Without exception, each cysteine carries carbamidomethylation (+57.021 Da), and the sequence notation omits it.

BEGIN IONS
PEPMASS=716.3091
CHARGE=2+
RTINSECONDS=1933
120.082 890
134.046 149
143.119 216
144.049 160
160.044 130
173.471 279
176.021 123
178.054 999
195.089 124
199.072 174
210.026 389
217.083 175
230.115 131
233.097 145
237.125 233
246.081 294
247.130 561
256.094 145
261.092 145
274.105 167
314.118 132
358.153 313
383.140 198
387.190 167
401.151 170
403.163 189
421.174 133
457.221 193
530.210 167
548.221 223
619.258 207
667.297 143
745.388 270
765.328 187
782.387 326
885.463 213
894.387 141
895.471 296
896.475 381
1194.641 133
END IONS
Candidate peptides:
1. EMASFAQFGSELD (fairly confident, 90%)
PTMs: none
Chemical formula: C62H90N14O23S
Calculated mass: 1430.6024 Da
Intensity explained: 38%
Backbone bonds with an ion: 4 of 12
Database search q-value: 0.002
Taxon: Kuenenia stuttgartiensis
Precursor neutral mass: 1430.604 Da
Stretches of unproven order: E1-M2, A3-Q7, F8-E11
Fragment assignments: 120.08 imm(F) | 134.05 y(1) | 233.10 a(2) | 247.13 y(2) | 256.09 internal GSE-H2O | 261.09 b(2) | 274.11 internal GSE | 314.12 b(3)-H2O | 387.19 internal GSEL | 401.15 b(4)-H2O | 421.17 internal FGSE | 548.22 b(5)-H2O | 619.26 b(6)-H2O | 667.30 y(6) | 765.33 b(7) | 894.39 b(8)-H2O

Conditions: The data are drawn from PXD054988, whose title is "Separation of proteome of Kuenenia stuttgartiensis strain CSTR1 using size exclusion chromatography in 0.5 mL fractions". Source organism: Candidatus Kuenenia stuttgartensis. Sample details: run type: fraction series; strain: CSTR1; material: cell extract; extract: size exclusion fraction F3 (0.5 mL); fraction: F3. Peptides were produced with trypsin as the protease. Precursors were fragmented using HCD; instrument: Orbitrap Fusion.